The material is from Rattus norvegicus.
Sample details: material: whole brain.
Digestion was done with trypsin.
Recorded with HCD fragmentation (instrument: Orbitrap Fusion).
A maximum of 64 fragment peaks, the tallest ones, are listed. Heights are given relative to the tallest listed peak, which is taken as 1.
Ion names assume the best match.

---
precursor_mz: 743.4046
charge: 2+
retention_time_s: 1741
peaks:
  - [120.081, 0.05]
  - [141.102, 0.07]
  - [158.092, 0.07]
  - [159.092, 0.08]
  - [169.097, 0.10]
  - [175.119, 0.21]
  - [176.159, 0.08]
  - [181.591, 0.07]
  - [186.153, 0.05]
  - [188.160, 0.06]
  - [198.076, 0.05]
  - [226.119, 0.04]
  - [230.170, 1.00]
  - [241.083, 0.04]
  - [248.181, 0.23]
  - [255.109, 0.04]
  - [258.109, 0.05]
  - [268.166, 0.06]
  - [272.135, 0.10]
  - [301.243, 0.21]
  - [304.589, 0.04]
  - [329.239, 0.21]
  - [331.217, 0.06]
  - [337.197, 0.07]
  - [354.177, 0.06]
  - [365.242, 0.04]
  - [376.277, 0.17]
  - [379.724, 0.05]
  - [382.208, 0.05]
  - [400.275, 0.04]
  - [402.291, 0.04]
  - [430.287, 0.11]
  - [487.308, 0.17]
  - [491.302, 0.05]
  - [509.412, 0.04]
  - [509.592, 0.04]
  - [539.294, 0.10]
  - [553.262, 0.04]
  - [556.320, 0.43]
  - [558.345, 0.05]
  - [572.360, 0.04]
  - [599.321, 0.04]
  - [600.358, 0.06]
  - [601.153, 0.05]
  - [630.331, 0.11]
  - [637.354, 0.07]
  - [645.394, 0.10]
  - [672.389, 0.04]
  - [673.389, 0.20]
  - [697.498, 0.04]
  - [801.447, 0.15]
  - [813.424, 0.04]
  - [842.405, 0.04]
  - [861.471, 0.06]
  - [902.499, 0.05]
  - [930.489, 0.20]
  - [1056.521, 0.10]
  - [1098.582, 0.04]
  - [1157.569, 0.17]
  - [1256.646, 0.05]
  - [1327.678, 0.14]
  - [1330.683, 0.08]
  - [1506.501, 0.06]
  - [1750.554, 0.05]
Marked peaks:
ion	m/z
y1	175.12
y5	556.32
y7	813.42
y9	1056.52
y10	1157.57
b1	329.24
b2	430.29
b3	487.31
b4	673.39
b5	801.45
b6	930.49
b8	1098.58
y1-NH3	158.09
y2-NH3	272.14
y5-NH3	539.29
a1	301.24
a2	402.29
a4	645.39
a6	902.50
int. PA-CO	141.10
int. PA	169.10
int. QE	258.11
int. PAV	268.17
int. PAVN	382.21
imm. W	159.09
whole tag	230.17
Leading candidate: [TMT6plex]-VTGWQEPAVNR 99%
Precursor error: +0.5 ppm | Matched intensity: 63% | Backbone bonds with an ion: 8 of 10 | Observed mass: 1484.795 Da | Order taken from the database: P7-A8, V9-N10